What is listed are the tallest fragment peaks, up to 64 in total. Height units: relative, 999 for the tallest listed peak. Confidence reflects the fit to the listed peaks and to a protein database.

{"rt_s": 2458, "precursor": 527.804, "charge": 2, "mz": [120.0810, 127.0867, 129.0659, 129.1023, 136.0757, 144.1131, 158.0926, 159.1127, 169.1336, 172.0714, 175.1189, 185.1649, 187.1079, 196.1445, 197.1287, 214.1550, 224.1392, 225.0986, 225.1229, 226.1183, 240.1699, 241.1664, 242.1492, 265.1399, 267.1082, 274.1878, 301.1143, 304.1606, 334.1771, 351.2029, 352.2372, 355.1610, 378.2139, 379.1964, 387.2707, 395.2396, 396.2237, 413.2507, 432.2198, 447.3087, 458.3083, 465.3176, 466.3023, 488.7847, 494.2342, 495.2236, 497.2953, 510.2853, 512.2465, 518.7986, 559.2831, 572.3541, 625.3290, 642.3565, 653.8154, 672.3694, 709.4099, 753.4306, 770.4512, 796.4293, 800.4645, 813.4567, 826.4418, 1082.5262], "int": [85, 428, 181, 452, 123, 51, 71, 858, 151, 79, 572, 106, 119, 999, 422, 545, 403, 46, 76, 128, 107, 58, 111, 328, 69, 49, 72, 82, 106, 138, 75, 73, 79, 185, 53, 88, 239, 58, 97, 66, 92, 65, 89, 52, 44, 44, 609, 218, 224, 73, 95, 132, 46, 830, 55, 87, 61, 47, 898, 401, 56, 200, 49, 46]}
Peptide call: QIK(+43.01)LPQER
Confidence: fairly high
Calculated mass: 1053.5931 Da; Matched intensity: 36%
Assigned peaks:
* 642.3565 = y5+
* 175.1189 = y1+
* 214.1550 = a2+
* 224.1392 = b2-H2O+
* 796.4293 = y6-NH3+
* 265.1399 = y4++
* 396.2237 = b3-NH3+
* 512.2465 = y4-NH3+
* 813.4567 = y6+
* 242.1492 = b2+
* 432.2198 = y3+
* 395.2396 = b3-H2O+
* 304.1606 = y2+
* 225.1229 = b2-NH3+
* 355.1610 = PQE internal
* 518.7986 = parent-H2O++
* 158.0926 = y1-NH3+
* 413.2507 = b3+
* 625.3290 = y5-NH3+

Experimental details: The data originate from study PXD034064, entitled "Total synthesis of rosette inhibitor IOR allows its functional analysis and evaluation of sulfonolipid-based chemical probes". The digest was prepared with trypsin.